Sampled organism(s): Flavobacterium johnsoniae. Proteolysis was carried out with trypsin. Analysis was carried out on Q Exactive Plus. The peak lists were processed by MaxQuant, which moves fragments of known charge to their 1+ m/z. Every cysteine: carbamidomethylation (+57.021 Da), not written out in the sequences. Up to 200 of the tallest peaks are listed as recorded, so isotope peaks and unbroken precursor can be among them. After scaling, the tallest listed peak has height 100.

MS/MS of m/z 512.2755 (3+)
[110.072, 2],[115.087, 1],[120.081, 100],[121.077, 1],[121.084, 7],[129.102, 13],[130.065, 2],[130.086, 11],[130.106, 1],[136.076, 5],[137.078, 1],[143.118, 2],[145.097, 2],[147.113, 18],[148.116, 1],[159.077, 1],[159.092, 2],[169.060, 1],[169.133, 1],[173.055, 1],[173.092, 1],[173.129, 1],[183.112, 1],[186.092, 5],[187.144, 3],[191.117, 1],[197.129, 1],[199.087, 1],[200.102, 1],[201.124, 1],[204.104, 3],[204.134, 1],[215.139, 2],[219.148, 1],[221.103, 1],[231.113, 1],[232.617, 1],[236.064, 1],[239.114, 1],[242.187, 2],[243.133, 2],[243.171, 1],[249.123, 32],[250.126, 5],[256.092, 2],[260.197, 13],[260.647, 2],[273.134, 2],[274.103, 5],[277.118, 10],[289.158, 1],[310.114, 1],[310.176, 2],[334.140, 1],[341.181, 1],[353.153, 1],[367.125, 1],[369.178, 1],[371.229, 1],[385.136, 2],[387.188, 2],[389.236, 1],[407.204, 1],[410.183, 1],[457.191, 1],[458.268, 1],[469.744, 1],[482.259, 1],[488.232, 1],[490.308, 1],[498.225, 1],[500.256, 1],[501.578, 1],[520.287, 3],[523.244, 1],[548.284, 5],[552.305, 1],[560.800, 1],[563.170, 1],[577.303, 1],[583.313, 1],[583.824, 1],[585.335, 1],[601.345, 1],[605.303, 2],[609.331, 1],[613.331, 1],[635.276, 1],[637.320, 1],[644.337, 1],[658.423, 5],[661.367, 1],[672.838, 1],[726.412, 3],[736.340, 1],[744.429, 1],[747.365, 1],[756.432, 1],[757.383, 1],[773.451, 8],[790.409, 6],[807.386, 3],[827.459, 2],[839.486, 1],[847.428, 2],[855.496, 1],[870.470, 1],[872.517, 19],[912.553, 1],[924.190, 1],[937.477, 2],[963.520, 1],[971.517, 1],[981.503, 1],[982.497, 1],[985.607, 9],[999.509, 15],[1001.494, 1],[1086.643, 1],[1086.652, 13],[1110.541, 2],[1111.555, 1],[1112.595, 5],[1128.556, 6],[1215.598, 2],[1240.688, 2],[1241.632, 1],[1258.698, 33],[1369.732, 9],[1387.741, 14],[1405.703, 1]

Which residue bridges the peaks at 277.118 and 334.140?
Subtraction gives 57.022, which matches the residue mass of glycine (G) (57.021).

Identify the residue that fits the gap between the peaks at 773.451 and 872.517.
Peak-to-peak difference 99.066; matches valine (V), residue mass 99.068.

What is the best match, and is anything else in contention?
FEGDTLVN[Deamidated]RIELK (99%)

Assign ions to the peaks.
147.113: y1, 260.197: y2, 389.236: y3, 658.423: y5, 773.451: y6, 872.517: y7, 985.607: y8, 1086.652: y9, 601.345: y10++, 1258.698: y11, 1387.741: y12, 277.118: b2, 334.140: b3, 129.102: y1-H2O, 130.086: y1-NH3, 242.187: y2-H2O, 243.171: y2-NH3, 371.229: y3-H2O, 756.432: y6-NH3, 855.496: y7-NH3, 1240.688: y11-H2O, 1369.732: y12-H2O, 249.123: a2, 173.055: internal GD, 187.144: internal TL-CO, 197.129: internal TL-H2O, 215.139: internal TL, 243.133: internal IE, 256.092: internal GDT-H2O, 274.103: internal GDT, 387.188: internal GDTL, 120.081: F immonium, 121.084: F immonium iso1, 130.106: y1-H2O iso1, 148.116: y1 iso1, 250.126: a2 iso1

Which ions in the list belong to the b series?
b2 and b3.

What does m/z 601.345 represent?
The ion y10++ accounts for m/z 601.345: the last 10 residues (DTLVNRIELK), charge 2+.